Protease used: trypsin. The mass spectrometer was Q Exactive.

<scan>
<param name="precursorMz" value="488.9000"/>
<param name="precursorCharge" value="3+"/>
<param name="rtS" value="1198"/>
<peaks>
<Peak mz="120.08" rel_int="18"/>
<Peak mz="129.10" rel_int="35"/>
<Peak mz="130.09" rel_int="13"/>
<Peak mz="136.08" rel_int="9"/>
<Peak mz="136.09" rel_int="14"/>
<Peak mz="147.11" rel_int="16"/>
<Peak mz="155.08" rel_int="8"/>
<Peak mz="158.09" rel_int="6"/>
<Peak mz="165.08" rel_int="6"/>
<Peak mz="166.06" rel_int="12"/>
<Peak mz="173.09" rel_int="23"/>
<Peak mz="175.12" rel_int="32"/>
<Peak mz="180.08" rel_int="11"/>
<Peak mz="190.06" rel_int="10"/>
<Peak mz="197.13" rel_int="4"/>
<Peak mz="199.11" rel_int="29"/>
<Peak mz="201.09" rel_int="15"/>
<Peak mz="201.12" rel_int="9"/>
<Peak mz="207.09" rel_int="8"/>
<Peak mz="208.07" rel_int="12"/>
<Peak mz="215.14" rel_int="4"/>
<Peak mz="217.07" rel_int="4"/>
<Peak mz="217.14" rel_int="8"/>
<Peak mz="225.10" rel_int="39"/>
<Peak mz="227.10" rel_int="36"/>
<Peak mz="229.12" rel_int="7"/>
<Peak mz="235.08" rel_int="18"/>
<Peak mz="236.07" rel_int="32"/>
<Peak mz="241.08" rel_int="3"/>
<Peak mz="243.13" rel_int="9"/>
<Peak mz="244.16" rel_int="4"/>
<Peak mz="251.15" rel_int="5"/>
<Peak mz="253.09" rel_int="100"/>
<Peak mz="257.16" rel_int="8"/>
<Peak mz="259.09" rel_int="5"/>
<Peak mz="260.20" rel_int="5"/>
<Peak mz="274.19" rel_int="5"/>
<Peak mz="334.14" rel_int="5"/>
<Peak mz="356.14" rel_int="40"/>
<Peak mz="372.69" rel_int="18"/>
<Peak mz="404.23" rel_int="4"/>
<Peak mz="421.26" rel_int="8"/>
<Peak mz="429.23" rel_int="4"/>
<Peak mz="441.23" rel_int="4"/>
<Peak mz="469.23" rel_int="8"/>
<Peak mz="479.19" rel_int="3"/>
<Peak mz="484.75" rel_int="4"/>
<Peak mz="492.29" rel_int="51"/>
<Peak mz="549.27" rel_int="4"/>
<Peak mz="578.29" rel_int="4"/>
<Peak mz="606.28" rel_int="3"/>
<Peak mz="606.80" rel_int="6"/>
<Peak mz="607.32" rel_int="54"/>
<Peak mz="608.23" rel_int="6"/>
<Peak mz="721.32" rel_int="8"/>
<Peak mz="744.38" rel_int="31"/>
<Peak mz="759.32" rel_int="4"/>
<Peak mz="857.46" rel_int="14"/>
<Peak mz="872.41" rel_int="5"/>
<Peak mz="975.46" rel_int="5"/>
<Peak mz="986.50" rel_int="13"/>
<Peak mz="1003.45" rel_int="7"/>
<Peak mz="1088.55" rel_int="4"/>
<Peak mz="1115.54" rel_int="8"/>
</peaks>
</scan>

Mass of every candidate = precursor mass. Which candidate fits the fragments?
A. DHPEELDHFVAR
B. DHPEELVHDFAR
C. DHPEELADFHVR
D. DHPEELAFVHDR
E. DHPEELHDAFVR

Option E. Number of matched b and y ions: 13 for A, 12 for B, 13 for C, 12 for D and 16 for E.

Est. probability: 0.99
Fragment assignments: immonium F 120.08, y1-NH3 158.09, y1 175.12, int. PE-CO 199.11, int. EL-CO 215.14, a2 225.10, int. PE 227.10, b2-H2O 235.08, int. EE-H2O 241.08, int. EL 243.13, int. LH 251.15, b2 253.09, y2-NH3 257.16, int. EE 259.09, y2 274.19, int. DAF 334.14, int. PEE 356.14, y6 2+ 372.69, y3-NH3 404.23, y3 421.26, y7 2+ 429.23, int. PEEL 469.23, b4 479.19, y8-H2O 2+ 484.75, y4 492.29, y9-H2O 2+ 549.27, y10 2+ 606.80, y5 607.32, b5 608.23, b6 721.32, y6 744.38, y7 857.46, y8 986.50, y9 1115.54